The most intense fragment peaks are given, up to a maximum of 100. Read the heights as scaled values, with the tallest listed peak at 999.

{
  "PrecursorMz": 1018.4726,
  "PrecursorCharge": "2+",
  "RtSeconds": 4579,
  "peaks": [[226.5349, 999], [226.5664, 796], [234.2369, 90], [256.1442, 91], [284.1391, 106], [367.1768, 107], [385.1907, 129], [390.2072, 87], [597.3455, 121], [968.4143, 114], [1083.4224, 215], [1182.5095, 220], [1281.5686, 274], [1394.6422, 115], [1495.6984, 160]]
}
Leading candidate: EQPWTLVVDDNYGEGSAR
Est. probability: 90%
Modifications: none
Elemental formula: C88H130N24O32
Theoretical neutral mass: 2034.9283 Da
Precursor error: +1.2 ppm
Explained intensity: 33%
Bonds covered: 7 of 17
Protein match: Aconitate hydratase, mitochondrial (FOMPIDRAFT_154300, S8G1I2)
Protein positions: 668-685
Explained peaks: y12+ at 1281.5686, y11+ at 1182.5095, y10+ at 1083.4224, y14+ at 1495.6984, y13+ at 1394.6422, y9+ at 968.4143, y4+ at 390.2072

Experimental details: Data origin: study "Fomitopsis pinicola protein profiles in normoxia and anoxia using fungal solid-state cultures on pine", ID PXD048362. Taxon: Fomitopsis pinicola. The digesting enzyme was trypsin. Spectrometer: Orbitrap Exploris 480.